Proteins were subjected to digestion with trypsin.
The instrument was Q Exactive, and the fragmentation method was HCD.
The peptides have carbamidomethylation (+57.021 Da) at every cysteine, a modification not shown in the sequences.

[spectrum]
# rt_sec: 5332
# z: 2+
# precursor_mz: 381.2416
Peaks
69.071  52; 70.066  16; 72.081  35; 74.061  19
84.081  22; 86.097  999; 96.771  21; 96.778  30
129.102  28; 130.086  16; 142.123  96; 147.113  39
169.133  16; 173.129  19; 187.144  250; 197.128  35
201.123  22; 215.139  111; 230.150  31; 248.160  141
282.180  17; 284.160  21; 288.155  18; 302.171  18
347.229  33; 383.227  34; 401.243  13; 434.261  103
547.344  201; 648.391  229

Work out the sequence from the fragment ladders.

With m/z 381.2416 and charge 2+, the precursor has a neutral mass of 760.469 Da.

Take water plus a proton (19.018) as the start and read the y series from the C-terminus:
y1 147.113: +128.095 = K
y2 248.160: +101.047 = T
y3 347.229: +99.069 = V
y4 434.261: +87.032 = S
y5 547.344: +113.083 = L/I
y6 648.391: +101.047 = T
Intact peptide (MH+) less the final y ion: 113.08 = L/I

Peptide: ITLSVTK | calculated mass: 760.469 Da. The ladders do not distinguish L from I.

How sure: 99%
Explained peaks: 147.113: y1 +K, 248.160: y2 +T, 347.229: y3 +V, 434.261: y4 +S, 547.344: y5 +L, 648.391: y6 +T, 215.139: b2 +IT, 129.102: y1-H2O, 130.086: y1-NH3, 230.150: y2-H2O, 197.128: b2-H2O, 187.144: a2, 173.129: int. LS-CO, 201.123: int. LS, 284.160: int. TLS-H2O, 288.155: int. SVT, 302.171: int. TLS, 72.081: imm(V), 74.061: imm(T), 84.081: imm(K-NH3), 86.097: imm(L/I)